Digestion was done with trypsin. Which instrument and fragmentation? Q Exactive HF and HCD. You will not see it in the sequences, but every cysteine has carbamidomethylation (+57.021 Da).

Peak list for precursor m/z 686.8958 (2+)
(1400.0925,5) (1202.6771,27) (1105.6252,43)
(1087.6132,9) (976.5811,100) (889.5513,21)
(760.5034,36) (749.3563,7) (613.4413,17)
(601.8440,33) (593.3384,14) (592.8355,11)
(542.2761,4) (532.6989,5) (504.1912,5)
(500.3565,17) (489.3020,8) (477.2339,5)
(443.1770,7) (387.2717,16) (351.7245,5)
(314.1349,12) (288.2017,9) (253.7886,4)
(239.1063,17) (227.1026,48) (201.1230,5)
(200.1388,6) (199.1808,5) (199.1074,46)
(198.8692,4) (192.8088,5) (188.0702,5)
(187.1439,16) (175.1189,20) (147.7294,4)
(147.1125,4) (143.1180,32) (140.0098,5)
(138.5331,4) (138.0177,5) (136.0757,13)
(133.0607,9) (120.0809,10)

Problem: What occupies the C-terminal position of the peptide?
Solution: R, arginine.

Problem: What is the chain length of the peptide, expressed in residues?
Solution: 12 residues long.

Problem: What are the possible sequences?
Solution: GLPESEFLIVLR [99%]

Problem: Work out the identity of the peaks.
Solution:
120.08 imm(F)
143.12 a2
175.12 y1
199.11 int(PE-28)
227.10 int(PE)
288.20 y2
314.13 int(PES)
387.27 y3
443.18 int(PESE)
477.23 int(SEFL)
500.36 y4
592.84 y10-18^2
593.34 y10-18^2 M+1
601.84 y10^2
613.44 y5
760.50 y6
889.55 y7
976.58 y8
1087.61 y9-18
1105.63 y9
1202.68 y10

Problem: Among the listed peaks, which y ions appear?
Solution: y1, y2, y3, y4, y5, y6, y7, y8, y9 and y10.